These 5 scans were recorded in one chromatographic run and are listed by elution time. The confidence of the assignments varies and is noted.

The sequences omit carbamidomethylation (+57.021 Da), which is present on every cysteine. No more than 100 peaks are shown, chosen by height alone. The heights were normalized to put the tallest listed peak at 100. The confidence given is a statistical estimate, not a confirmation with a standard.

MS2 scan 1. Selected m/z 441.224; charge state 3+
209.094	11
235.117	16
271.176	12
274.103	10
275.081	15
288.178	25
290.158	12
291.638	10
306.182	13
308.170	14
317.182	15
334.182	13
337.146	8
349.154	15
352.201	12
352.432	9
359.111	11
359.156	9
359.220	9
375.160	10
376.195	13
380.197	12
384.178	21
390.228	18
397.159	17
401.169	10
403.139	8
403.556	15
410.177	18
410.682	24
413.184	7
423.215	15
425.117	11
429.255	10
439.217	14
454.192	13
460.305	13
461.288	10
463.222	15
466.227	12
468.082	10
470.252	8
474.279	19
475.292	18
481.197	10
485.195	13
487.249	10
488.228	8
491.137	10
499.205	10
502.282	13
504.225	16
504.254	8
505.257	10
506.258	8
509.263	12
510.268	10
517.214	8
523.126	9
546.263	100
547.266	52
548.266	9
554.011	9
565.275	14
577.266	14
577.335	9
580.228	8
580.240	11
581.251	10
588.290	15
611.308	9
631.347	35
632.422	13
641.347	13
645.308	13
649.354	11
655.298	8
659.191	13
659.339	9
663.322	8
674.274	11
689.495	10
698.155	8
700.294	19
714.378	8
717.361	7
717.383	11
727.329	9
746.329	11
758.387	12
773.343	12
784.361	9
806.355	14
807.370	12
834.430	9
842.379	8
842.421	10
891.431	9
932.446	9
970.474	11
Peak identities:
* 274.103 = GTD internal
* 334.182 = b3
* 380.197 = y7-NH3(2+)
* 390.228 = y3
* 463.222 = LHPD internal
* 487.249 = y4-H2O
* 488.228 = y4-NH3
* 505.257 = y4
* 546.263 = b5
* 547.266 = b5 13C
* 548.266 = b5 13C2
* 588.290 = b11(2+)
* 611.308 = y11-NH3(2+)
* 631.347 = a6
* 641.347 = b6-H2O
* 645.308 = y6-H2O
* 659.339 = b6
* 663.322 = y6
* 758.387 = y7-H2O
* 891.431 = y8
* 932.446 = b9
* 970.474 = y9-H2O
Likeliest peptide: T[-18.0106]LHPDLGTDKDK (confidence 60%); else TLHPD[-18.0106]LGTDKDK (confidence 15%); else TLHPDLGT[-18.0106]DKDK (confidence 5%); else none of these (confidence 20%)
The fragments leave the site open.

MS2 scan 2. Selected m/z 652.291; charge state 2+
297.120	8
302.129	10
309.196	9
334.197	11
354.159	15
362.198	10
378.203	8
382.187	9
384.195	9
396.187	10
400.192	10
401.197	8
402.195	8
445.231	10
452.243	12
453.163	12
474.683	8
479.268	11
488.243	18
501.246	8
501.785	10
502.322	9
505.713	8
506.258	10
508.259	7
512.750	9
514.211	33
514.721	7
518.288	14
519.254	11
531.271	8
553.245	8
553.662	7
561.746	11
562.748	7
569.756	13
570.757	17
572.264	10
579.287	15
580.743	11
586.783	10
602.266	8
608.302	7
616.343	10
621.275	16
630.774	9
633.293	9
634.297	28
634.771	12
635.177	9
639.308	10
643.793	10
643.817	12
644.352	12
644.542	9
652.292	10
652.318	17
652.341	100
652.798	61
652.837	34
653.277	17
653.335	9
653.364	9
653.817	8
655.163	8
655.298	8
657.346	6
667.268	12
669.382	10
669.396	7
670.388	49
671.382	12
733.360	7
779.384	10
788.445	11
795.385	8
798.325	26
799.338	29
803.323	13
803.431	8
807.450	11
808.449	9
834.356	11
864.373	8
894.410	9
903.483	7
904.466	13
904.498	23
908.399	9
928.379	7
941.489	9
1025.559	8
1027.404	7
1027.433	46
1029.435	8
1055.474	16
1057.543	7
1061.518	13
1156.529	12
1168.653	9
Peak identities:
* 378.203 = b3
* 488.243 = b4-H2O
* 501.246 = y3
* 505.713 = y7-NH3(2+)
* 506.258 = b4
* 570.757 = y8(2+)
* 621.275 = y4-NH3
* 643.793 = precursor-NH3(2+)
* 652.292 = precursor(2+)
* 798.325 = y5
* 1027.433 = y7
Likeliest peptide: YLTQCHYYR (confidence 95%)
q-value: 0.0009

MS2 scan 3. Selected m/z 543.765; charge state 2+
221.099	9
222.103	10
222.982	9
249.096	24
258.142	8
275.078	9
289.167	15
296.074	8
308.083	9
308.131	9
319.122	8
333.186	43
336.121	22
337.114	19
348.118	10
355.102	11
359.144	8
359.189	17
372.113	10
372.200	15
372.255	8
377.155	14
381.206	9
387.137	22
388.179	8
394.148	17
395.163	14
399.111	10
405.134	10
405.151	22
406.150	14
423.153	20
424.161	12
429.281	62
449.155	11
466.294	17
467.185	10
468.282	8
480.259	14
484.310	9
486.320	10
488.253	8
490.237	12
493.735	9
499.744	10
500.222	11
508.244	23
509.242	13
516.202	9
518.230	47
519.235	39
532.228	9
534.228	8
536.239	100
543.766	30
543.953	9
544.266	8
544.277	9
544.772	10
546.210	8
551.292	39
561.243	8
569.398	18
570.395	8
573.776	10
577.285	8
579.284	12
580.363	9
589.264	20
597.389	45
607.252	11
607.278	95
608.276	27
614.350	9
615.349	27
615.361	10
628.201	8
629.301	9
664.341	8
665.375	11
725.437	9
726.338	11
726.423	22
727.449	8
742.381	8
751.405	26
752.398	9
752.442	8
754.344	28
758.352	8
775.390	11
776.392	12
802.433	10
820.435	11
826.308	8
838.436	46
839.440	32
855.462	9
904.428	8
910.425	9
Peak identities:
* 221.099 = a2
* 249.096 = b2
* 308.131 = a3
* 333.186 = y2
* 336.121 = b3
* 359.189 = SSLA internal
* 395.163 = a4
* 405.151 = b4-H2O
* 423.153 = b4
* 424.161 = b4 13C
* 480.259 = y3
* 488.253 = y8(2+)
* 508.244 = a5
* 518.230 = b5-H2O
* 536.239 = b5
* 543.766 = precursor(2+)
* 544.266 = precursor(2+) 13C
* 544.772 = precursor(2+) 13C2
* 551.292 = y4
* 579.284 = a6
* 589.264 = b6-H2O
* 607.278 = b6
* 608.276 = b6 13C
* 751.405 = y6
* 754.344 = b7
* 820.435 = y7-H2O
* 838.436 = y7
* 839.440 = y7 13C
Likeliest peptide: [-18.0106]-EHSSLAFWK (confidence 90%)
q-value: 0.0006

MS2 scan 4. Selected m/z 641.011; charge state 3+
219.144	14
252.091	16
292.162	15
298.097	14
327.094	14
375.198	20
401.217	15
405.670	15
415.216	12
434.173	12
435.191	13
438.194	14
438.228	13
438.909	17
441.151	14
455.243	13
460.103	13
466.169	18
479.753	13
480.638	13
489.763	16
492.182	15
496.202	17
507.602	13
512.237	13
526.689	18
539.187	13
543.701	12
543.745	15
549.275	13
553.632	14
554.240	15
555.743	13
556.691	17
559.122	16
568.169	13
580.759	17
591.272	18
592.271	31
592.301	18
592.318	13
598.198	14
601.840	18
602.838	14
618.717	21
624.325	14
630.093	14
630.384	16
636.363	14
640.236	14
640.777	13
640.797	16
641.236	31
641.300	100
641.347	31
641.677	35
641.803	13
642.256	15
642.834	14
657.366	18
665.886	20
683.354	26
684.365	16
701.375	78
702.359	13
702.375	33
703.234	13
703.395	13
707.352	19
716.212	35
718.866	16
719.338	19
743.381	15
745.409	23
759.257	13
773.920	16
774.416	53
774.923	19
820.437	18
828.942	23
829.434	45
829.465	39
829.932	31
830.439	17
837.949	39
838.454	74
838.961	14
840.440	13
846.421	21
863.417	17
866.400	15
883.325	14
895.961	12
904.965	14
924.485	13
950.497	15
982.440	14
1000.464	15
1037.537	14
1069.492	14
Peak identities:
* 219.144 = a2
* 375.198 = b3
* 591.272 = b5
* 601.840 = y10(2+)
* 657.366 = y11-NH3(2+)
* 665.886 = y11(2+)
* 683.354 = y6-H2O
* 701.375 = y6
* 702.375 = y6 13C
* 773.920 = y13(2+)
* 828.942 = y14-H2O(2+)
* 829.434 = b14-H2O(2+)
* 829.465 = y7
* 829.932 = b14-H2O(2+) 13C
* 830.439 = b14-H2O(2+) 13C2
* 837.949 = y14(2+)
* 838.454 = y14(2+) 13C
* 838.961 = y14(2+) 13C2
Likeliest peptide: FVQTDKPIYKPEQTVK (confidence 75%); else none of these (confidence 25%)

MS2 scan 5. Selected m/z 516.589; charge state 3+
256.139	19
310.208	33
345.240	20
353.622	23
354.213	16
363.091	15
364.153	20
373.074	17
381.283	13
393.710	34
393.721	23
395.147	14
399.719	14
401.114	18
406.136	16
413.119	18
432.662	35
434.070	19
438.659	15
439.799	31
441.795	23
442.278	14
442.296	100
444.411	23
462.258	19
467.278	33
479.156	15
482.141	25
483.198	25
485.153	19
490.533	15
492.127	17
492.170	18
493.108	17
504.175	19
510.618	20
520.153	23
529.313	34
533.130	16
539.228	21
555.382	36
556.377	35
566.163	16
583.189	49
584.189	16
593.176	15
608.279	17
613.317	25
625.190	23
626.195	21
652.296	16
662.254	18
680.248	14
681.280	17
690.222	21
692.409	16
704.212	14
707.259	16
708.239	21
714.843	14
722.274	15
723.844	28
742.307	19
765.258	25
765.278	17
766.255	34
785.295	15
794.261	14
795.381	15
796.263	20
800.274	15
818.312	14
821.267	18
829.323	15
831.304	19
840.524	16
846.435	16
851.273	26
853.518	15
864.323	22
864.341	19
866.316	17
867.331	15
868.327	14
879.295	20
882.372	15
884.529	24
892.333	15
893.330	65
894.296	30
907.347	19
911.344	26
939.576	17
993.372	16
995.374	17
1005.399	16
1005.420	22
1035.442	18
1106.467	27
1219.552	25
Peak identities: none made
Likeliest peptide: unidentified

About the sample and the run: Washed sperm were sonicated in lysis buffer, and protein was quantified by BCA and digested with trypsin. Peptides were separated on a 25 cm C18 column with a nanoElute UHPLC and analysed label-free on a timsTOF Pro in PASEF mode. Conditions of this sample: organism: Macaca fascicularis; material: sperm. For digestion, trypsin was used. Instrument | timsTOF Pro.